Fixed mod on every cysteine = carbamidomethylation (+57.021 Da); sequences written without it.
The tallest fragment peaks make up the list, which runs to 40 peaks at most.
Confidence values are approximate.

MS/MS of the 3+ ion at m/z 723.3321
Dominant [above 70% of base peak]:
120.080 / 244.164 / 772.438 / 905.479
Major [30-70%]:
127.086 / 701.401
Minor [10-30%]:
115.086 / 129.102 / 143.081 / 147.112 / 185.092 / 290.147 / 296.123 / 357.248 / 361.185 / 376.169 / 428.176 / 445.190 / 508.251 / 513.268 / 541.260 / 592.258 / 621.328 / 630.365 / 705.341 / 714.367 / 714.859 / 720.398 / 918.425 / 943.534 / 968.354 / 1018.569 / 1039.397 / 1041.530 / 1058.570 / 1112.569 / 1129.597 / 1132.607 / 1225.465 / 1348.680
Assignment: AAFTECCQAADK(+43.01)AACLLPK
Match confidence: fairly confident, 90%
Next best: -
Modifications: carbamylation on K12 | Molecular formula: C90H146N26O30S3 | Theoretical neutral mass: 2166.9860 Da | Cleavages seen: 12 of 18 | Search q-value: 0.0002 | Protein match: Albumin (ALB, P02768) | Organism: Homo sapiens | Neutral mass: 2166.974 Da | Residues the ladder does not order: T4-Q8, C15-L16
Assigned peaks: 115.09 a2, 120.08 imm(F), 129.10 y1-18, 143.08 b2, 147.11 y1, 244.16 y2, 290.15 b3, 357.25 y3, 630.37 y5, 701.40 y6, 772.44 y7, 943.53 y8, 968.35 b8, 1039.40 b9, 1041.53 y9-17, 1058.57 y9, 1112.57 y10-17, 1129.60 y10, 1225.47 b11

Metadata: The sample was taken from Homo sapiens. Sample details: material: colon biopsy tissue; clinical group: severe ulcerative colitis; treatment: none (no infliximab history). Digestion of the proteins employed trypsin. Measured on Orbitrap Exploris 480 (HCD).